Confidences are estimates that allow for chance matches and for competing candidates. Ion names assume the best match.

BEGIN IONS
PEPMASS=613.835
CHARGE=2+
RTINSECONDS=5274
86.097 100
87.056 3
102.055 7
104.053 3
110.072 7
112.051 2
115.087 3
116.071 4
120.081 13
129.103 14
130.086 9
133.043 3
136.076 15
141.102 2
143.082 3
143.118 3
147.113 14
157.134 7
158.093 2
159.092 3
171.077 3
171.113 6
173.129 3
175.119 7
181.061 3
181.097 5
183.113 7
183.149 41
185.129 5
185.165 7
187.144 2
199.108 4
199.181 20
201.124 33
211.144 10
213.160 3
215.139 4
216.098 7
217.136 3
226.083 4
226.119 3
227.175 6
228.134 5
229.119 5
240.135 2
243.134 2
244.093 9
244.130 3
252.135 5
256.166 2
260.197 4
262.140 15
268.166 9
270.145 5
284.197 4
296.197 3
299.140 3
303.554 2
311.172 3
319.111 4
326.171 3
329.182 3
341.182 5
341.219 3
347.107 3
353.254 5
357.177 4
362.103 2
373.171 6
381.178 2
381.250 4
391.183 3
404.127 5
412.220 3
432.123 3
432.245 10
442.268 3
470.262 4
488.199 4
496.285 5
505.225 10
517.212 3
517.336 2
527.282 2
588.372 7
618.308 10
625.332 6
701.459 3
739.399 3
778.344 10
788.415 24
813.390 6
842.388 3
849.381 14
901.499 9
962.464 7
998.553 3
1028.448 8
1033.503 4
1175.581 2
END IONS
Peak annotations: 86.097 imm. L/I, 87.056 imm. N, 102.055 imm. E, 129.103 y1-H2O, 130.086 y1-NH3, 147.113 y1, 201.124 a2, 229.119 b2, 244.130 y2-H2O, 262.140 y2, 268.166 internal PIG, 284.197 internal IGI, 326.171 b3, 341.219 internal ILN, 357.177 internal LNE, 373.171 y3-H2O, 381.250 internal LPIG, 391.183 y3, 470.262 internal ILNE, 488.199 y4-NH3, 505.225 y4, 618.308 y5, 788.415 y7, 901.499 y8, 998.553 y9
Possible peptides:
- DLPIGILNEDK | 99%
Modifications: none; Elemental formula: C54H91N13O19; Calculated monoisotopic mass: 1225.6554 Da; Intensity explained: 43%; Neutral mass: 1225.655 Da; Order taken from the database: D1-L2, G5-I6
Probably mixed in: REPIEC[+57.0215]GADLIAGSLIK, 3+, precursor 614.66. Ions: 260.197 y2, 496.285 b4, 517.336 y5, 588.372 y6, 625.332 b5, 701.459 y7, 842.388 b7, 1028.448 b9

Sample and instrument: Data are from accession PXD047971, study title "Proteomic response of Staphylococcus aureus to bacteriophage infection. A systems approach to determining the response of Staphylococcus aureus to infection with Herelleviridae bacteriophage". The analysed material came from Staphylococcus aureus. The study asks how a phage-resistant clinical Staphylococcus aureus strain of sequence type 239 responds to infection with a Herelleviridae phage. Exponential cultures were either infected with phage vB_SauM-515A1 at MOI 10 or left uninfected for 30 min, in three biological replicates, and analysed by proteomics alongside transcriptomics. The sample: strain: SA191REV (sequence type 239); material: cells; medium: LB. The digest was prepared with trypsin. The mass spectrometer was Q Exactive HF.